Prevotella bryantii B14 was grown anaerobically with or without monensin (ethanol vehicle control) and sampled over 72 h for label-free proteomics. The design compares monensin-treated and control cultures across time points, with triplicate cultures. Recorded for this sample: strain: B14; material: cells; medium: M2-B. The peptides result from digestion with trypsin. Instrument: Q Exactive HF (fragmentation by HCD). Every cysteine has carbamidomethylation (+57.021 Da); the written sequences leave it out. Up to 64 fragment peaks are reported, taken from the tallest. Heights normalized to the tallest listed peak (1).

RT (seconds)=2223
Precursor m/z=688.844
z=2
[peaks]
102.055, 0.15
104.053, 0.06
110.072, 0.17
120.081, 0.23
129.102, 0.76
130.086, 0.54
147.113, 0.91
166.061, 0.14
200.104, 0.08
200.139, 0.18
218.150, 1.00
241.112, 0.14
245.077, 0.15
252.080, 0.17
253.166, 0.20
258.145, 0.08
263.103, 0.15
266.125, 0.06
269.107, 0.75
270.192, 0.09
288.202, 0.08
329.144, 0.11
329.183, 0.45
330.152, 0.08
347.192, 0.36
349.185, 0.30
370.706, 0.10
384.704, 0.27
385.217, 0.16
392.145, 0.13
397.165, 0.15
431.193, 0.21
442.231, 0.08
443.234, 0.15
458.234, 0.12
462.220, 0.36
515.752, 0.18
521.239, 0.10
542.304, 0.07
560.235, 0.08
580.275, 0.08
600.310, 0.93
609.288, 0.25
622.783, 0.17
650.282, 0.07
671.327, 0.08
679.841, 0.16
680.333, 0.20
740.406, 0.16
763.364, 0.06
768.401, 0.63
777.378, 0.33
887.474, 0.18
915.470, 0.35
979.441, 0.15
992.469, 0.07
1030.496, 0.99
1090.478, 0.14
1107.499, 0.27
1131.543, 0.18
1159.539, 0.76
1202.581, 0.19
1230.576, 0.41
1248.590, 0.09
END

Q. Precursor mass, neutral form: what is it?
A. 1375.673 Da, where the mass equals 2 times (m/z − 1.00728).

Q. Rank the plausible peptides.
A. LRDTNPAFDEAK 0.99

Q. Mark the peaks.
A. immonium E 102.055, immonium F 120.081, y1-H2O 129.102, y1-NH3 130.086, y1 147.113, y2-H2O 200.139, y2 218.150, int. DE 245.077, b2-NH3 253.166, int. FD 263.103, b2 270.192, y3-H2O 329.183, y3 347.192, b6++ 349.185, b7++ 384.704, b3 385.217, int. FDE 392.145, int. PAFD 431.193, b8++ 458.234, y4 462.220, b9++ 515.752, int. PAFDE 560.235, b10++ 580.275, b5 600.310, y5 609.288, p-H2O++ 679.841, a7 740.406, b7 768.401, y7 777.378, a8 887.474, b8 915.470, y9 992.469, b9 1030.496, y10-NH3 1090.478, y10 1107.499, a10 1131.543, b10 1159.539, a11 1202.581, b11 1230.576
Probable second peptide in the scan: MHQTDIENMEK (2+), giving b2 269.107, b3 397.165, y4 521.239, y5 650.282, y6 763.364, y8 979.441